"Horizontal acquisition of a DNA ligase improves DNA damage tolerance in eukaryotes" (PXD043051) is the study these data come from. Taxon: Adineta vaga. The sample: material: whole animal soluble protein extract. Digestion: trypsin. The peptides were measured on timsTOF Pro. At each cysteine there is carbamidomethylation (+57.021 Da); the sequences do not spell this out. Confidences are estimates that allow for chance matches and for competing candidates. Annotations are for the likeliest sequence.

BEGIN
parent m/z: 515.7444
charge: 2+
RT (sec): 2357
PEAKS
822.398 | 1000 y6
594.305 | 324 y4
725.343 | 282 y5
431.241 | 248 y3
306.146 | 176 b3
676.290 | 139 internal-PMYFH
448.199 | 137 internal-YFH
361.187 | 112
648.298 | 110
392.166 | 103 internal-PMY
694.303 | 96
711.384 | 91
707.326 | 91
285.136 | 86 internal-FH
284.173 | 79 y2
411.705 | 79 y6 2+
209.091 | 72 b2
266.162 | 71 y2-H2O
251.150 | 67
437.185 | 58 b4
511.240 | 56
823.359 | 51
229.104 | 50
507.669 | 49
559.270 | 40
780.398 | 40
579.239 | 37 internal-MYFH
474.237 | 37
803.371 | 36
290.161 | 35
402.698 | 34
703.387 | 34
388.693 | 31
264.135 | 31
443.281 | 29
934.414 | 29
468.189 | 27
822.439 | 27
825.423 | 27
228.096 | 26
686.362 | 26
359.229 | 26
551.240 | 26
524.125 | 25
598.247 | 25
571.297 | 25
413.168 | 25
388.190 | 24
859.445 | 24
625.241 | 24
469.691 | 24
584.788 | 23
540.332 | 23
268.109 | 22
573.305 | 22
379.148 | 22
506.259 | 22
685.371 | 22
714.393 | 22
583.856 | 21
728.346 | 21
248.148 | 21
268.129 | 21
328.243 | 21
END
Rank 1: (pyro)-QPPMYFHK (firm, 99%)
Molecular formula: C50H67N11O11S
Monoisotopic mass: 1029.4742 Da
Precursor error: +0.0 ppm
Observed mass: 1029.474 Da
Residues whose order the peaks leave open: Q1-P2, H7-K8